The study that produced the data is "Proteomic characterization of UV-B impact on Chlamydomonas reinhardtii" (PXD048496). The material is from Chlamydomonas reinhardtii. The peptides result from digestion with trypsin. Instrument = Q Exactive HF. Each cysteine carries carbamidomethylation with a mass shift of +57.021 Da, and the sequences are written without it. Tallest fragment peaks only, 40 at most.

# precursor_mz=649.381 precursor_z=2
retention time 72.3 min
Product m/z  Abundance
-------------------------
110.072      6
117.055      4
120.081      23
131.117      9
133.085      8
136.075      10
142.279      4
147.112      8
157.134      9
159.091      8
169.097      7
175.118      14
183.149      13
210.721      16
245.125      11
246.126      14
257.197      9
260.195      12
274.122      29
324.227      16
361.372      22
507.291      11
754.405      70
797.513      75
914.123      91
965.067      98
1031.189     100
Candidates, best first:
1. ICINPILVDLK (90%)
Modified residues: only the fixed ones | Monoisotopic mass: 1296.7475 Da | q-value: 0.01 | Source protein: DEAD box protein 1 (CHLRE_03g188750v5, A0A2K3DY65) | Location: 441-451 | Measured neutral mass: 1296.747 Da | Order not fixed by the main ion series: I1-C2, I3-N4, P5-D9
Fragment ions: 147.112 is y1; 260.195 is y2; 797.513 is y7; 274.122 is b2; 246.126 is a2